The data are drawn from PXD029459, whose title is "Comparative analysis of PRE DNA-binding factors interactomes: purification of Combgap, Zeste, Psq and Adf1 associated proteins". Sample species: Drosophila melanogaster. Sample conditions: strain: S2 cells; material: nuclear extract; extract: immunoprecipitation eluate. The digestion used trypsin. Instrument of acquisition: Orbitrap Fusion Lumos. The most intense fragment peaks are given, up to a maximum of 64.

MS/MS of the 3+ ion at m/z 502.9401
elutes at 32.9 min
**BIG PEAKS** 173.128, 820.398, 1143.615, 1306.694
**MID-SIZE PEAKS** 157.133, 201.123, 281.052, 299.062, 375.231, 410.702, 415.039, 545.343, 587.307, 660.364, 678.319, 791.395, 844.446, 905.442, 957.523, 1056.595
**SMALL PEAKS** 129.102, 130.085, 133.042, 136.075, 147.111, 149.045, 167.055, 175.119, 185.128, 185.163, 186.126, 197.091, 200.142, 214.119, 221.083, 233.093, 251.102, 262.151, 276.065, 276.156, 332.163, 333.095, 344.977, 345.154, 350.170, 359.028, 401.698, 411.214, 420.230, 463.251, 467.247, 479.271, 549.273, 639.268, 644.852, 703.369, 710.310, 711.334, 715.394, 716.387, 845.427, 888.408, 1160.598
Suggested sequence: TVYSVLEKPDVEK
Assignment confidence: 99%
Modified residues: none; Formula: C68H111N15O23; Calculated monoisotopic mass: 1505.7977 Da; Precursor mass error: +0.5 ppm; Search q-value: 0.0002; From protein: Proteasome subunit alpha type-4 (Prosalpha3, P18053); Taxon: Drosophila melanogaster; Observed mass: 1505.798 Da; Order taken from the database: P9-D10
Identified fragments: [(1306.694, "y11"), (173.128, "a2"), (1143.615, "y10"), (957.523, "y8"), (1056.595, "y9"), (587.307, "y5"), (844.446, "y7"), (375.231, "y3"), (201.123, "b2"), (332.163, "int(VYS-H2O)"), (136.075, "imm. Y"), (715.394, "y6"), (479.271, "y8^2"), (129.102, "y1-H2O"), (147.111, "y1"), (703.369, "y12^2"), (644.852, "y11-H2O^2"), (251.102, "int(YS)"), (350.170, "int(VYS)"), (130.085, "y1-NH3"), (276.156, "y2"), (233.093, "int(YS-H2O)")]